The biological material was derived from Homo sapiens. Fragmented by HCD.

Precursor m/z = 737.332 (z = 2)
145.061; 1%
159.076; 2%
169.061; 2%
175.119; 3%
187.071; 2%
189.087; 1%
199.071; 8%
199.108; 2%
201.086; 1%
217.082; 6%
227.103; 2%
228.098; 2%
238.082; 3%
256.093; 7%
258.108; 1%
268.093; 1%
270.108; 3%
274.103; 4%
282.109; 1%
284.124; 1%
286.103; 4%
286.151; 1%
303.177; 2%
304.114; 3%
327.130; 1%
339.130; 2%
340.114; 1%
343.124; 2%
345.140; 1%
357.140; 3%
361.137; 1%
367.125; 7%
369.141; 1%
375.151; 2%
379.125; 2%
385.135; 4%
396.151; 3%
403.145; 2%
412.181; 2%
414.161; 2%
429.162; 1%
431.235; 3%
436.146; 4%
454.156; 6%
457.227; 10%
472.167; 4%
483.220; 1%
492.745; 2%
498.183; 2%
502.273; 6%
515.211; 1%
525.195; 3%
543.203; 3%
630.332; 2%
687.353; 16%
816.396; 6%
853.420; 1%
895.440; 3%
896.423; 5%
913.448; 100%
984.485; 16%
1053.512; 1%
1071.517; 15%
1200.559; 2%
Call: EGSESAPEGQAQQR (99%)
Modified residues: none
Chemical formula: C57H92N20O26
Theoretical neutral mass: 1472.6492 Da
Explained intensity: 82%
Bonds covered: 12 of 13
Protein: Y-box-binding protein 1 (YBX1, P67809)
Protein positions: 172-185
Species: Homo sapiens
Marked peaks: 913.448 -> y8, 687.353 -> y6, 984.485 -> y9, 1071.517 -> y10, 457.227 -> y8(2+), 199.071 -> int SE-H2O, 256.093 -> b3-H2O, 502.273 -> y4, 217.082 -> int SE, 816.396 -> y7, 896.423 -> y8-NH3, 385.135 -> b4-H2O, 286.103 -> int SES-H2O, 274.103 -> b3, 472.167 -> b5-H2O, 175.119 -> y1, 431.235 -> y3, 543.203 -> b6-H2O, 895.440 -> y8-H2O, 304.114 -> int SES, 1200.559 -> y11, 187.071 -> b2, 169.061 -> b2-H2O, 227.103 -> int PE, 412.181 -> int PEGQ, 403.145 -> b4, 303.177 -> y2, 492.745 -> y9(2+), 199.108 -> int PE-CO, 630.332 -> y5, 159.076 -> a2, 375.151 -> a4, 189.087 -> int SE-CO, 1053.512 -> y10-H2O, 286.151 -> y2-NH3, 284.124 -> int PEG, 145.061 -> int GS, 361.137 -> int GSES, 483.220 -> int PEGQA